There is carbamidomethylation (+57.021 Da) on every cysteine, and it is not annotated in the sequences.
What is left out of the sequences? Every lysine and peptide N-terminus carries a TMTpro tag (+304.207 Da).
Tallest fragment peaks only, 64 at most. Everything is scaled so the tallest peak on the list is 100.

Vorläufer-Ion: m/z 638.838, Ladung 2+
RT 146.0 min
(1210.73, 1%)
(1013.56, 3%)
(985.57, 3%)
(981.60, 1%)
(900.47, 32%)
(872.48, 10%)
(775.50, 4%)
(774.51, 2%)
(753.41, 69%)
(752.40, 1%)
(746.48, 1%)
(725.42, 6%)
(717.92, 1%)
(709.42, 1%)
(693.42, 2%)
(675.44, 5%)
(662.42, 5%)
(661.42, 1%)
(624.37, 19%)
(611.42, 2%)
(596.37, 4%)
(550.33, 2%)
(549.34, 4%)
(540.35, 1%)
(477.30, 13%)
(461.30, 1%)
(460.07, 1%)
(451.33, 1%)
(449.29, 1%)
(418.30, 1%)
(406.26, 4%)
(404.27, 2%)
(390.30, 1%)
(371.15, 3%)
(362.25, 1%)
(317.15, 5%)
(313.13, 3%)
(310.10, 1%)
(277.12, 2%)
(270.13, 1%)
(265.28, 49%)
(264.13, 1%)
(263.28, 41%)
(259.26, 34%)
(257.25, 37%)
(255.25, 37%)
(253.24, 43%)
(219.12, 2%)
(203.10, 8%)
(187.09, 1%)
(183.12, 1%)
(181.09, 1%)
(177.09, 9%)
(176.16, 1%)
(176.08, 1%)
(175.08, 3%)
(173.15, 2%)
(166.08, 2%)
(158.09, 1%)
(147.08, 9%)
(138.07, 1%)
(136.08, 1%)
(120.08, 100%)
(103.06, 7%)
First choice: TAFEFLSSA
Reliability: 0.99
Modifications: only the fixed ones | Molecular formula: C53[13C]7H90N10[15N]2O18 | Calculated monoisotopic mass: 1275.6672 Da | Intensity explained: 45% | Bond coverage: 7 of 8 | Species: Cricetulus griseus | Neutral mass: 1275.661 Da | Specificity: one end was not made by the enzyme | Residues whose order the peaks leave open: S8-A9
Explained peaks: immonium F (120.08), y2 (177.09), FE internal (277.12), b1 (406.26), b2 (477.30), a3 (596.37), b3 (624.37), a4 (725.42), b4 (753.41), a5 (872.48), b5 (900.47), a6 (985.57), b6 (1013.56)

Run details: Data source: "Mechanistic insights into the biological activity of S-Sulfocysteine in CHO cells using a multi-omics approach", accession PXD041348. The sample comes from Cricetulus griseus. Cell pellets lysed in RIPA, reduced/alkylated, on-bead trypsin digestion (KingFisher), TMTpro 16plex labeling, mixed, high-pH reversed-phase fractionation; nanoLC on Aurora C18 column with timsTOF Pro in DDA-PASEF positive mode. The sample: run type: fraction series; strain: CHO-K1 GS; material: cells; extract: tryptic peptides, high pH reversed-phase fraction; fraction: fraction 3. Enzyme: trypsin. Instrument: timsTOF Pro.